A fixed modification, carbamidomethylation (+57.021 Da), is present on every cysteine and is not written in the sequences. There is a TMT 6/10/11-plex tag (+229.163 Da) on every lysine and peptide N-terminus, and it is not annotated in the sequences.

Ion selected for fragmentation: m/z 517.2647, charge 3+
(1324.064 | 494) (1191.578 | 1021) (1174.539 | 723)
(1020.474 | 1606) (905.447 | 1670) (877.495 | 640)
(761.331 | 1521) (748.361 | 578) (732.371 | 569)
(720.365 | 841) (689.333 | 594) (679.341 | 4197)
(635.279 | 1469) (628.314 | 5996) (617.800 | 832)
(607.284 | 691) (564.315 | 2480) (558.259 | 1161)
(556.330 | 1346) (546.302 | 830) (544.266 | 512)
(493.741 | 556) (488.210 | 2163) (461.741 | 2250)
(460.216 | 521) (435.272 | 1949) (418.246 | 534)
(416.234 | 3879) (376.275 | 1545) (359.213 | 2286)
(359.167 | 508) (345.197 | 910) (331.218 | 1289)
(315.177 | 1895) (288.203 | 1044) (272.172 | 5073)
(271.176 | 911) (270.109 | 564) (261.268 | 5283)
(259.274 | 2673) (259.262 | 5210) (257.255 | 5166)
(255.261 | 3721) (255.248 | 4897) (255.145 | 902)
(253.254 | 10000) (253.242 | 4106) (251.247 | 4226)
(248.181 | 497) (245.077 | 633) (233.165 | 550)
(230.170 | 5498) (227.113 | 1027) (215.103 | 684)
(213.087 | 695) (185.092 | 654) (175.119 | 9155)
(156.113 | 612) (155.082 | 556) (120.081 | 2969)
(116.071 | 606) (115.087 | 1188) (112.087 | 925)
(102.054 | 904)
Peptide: EGPDSRDEFLR [99%]
PTMs: only the fixed ones; Monoisotopic mass: 1548.7735 Da; Precursor mass error: -0.8 ppm; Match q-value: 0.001; Protein match: DNA primase large subunit (MGAL_10B065909, A0A8B6GQU6); Residues: 139-149; Neutral mass: 1548.772 Da; Residues whose order the peaks leave open: P3-D4, S5-R6
Assigned peaks: 175.119 = y1; 288.203 = y2; 435.272 = y3; 564.315 = y4; 679.341 = y5; 461.741 = y7++; 1191.578 = y10; 359.213 = b1; 416.234 = b2; 628.314 = b4; 493.741 = b7++; 558.259 = b8++; 271.176 = y2-NH3; 418.246 = y3-NH3; 546.302 = y4-H2O; 905.447 = y7-NH3; 1020.474 = y8-NH3; 1174.539 = y10-NH3; 331.218 = a1; 270.109 = GPD internal; 359.167 = DSR internal; 488.210 = SRDE internal; 102.054 = imm. E; 112.087 = imm. R-NH3; 120.081 = imm. F; 230.170 = whole tag

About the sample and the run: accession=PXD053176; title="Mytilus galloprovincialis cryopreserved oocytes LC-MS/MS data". The sample is from Mytilus galloprovincialis. Recorded for this sample: material: oocytes; multiplexed conditions: seawater control, DMSO 1.5 M, ethylene glycol 1.5 M, each cryoprotectant with flash freezing or monitored slow freezing; fraction: 1. The peptides come from proteins digested with trypsin. Which instrument? LTQ Orbitrap Elite.